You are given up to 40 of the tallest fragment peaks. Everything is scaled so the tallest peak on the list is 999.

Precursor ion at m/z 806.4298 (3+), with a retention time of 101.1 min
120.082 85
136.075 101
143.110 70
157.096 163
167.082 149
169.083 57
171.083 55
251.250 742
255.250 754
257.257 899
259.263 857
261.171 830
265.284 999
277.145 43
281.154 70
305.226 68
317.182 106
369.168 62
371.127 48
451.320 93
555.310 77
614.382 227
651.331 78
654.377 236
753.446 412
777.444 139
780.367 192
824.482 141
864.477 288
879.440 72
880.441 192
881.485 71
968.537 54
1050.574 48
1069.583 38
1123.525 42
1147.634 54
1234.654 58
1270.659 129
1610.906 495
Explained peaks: 136.075 immonium Y, 451.320 y1, 555.310 b2, 614.382 y2, 654.377 b3, 753.446 b4, 777.444 y3, 824.482 b5, 864.477 y4, 968.537 b7, 1050.574 y6, 1069.583 b8, 1147.634 y7, 1234.654 y8, 1270.659 b10
Hits:
- [TMTpro]-SYVVAGSTNSPSVSYYK[TMTpro] 99%
Modified residues: a TMTpro tag on the N-terminus and a TMTpro tag on K17
Precursor mass error: -4.0 ppm
Bonds covered: 13 of 16
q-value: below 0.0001
Neutral mass: 2416.268 Da

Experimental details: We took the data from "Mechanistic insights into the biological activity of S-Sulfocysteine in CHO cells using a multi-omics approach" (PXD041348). Species: Cricetulus griseus. Recorded for this sample: run type: fraction series; strain: CHO-K1 GS; material: cells; extract: tryptic peptides, high pH reversed-phase fraction; fraction: fraction 3. Protein digestion was performed with trypsin. Note that the instrument was timsTOF Pro.